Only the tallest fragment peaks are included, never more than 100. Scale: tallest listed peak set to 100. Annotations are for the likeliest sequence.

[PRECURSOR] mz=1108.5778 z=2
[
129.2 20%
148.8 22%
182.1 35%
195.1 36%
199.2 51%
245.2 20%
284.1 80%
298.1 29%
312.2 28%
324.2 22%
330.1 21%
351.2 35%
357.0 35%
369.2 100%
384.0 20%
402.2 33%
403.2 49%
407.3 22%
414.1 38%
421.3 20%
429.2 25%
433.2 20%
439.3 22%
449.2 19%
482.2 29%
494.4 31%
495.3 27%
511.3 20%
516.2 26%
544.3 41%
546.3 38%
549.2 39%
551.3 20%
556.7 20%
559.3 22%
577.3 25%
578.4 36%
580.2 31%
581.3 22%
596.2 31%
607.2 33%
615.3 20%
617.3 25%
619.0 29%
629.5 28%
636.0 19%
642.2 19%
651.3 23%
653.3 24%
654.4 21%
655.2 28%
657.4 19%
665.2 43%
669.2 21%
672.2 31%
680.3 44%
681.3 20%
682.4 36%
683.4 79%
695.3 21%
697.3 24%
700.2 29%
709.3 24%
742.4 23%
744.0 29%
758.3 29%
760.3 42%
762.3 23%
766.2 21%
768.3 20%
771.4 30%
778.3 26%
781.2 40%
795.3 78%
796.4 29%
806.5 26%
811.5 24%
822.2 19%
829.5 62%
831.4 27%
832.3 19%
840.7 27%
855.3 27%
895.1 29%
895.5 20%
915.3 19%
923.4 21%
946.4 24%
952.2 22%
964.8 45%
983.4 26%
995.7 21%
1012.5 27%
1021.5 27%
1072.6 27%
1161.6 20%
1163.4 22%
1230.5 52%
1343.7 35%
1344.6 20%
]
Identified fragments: {"494.4": "y4", "682.4": "y6 +ST", "795.3": "y7 +L", "995.7": "y9 +TV", "1343.7": "y12 +FSN", "672.2": "y12++", "895.5": "y16++", "330.1": "b3 +LTD", "760.3": "b7", "577.3": "y5-H2O", "778.3": "y7-NH3", "312.2": "b3-H2O", "742.4": "b7-H2O", "855.3": "b8-H2O", "796.4": "y7 isotope", "1344.6": "y12 isotope"}
Hits: {"LTDPEGFLFSNTVLSTLFSK": "90%"}
Bond coverage: 8 of 19; Protein: Heme chaperone HemW (Tery_1194, Q116M3); Protein positions: 393-412; Observed mass: 2215.141 Da; Residues whose order the peaks leave open: L1-D3, E5-F7, F9-N11, T12-V13, S15-T16, L17-K20

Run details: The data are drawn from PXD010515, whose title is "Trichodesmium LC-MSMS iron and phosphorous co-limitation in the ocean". Source species: Trichodesmium erythraeum IMS101. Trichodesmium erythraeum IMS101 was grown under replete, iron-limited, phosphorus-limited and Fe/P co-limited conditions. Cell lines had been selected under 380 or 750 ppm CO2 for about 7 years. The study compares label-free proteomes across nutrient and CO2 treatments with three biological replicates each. Conditions of this sample: strain: IMS101. The peptides come from proteins digested with trypsin. Data were collected on Orbitrap Fusion. Low-resolution MS/MS; allow 0.5 m/z on fragment masses.